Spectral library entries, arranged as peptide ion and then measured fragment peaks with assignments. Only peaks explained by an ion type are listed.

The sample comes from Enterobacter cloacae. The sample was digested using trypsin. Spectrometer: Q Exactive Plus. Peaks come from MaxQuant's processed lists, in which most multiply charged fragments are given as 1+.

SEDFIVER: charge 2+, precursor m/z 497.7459
72.082 <149> <immonium V>,
84.045 <120> <immonium E-H2O>,
86.097 <574> <immonium L/I>,
88.040 <48> <immonium D>,
102.056 <67> <immonium E>,
120.081 <138> <immonium F>,
158.093 <46> <y1-NH3>,
175.119 <393> <y1>,
189.087 <697> <a2>,
199.072 <33> <b2-H2O>,
217.082 <416> <b2>,
235.108 <105> <internal-DF-CO>,
245.076 <38> <internal-ED>,
263.103 <60> <internal-DF>,
287.134 <37> <y2-NH3>,
304.162 <89> <y2>,
314.098 <46> <b3-H2O>,
332.110 <306> <b3>,
376.188 <54> <internal-DFI>,
386.204 <58> <y3-NH3>,
403.231 <312> <y3>,
516.315 <358> <y4>,
663.383 <429> <y5>,
778.410 <1000> <y6>
ID confidence: very high, 99%

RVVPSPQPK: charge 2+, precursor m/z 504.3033
70.065 <202> <immonium P>,
84.081 <64> <immonium K-NH3>,
101.108 <24> <immonium K>,
129.103 <103> <y1-H2O>,
130.086 <11> <y1-NH3>,
147.113 <75> <y1>,
226.155 <116> <y2-H2O>,
244.166 <586> <y2>,
256.175 <14> <b2>,
327.252 <15> <a3>,
355.201 <23> <y3-NH3>,
355.248 <64> <b3>,
469.279 <23> <y4>,
511.335 <21> <a5>,
521.319 <69> <b5-H2O>,
539.332 <265> <b5>,
636.391 <13> <b6>,
736.449 <293> <a7>,
747.425 <24> <b7-NH3>,
764.444 <604> <b7>,
1007.608 <1000> <parent>
ID confidence: very high, 99%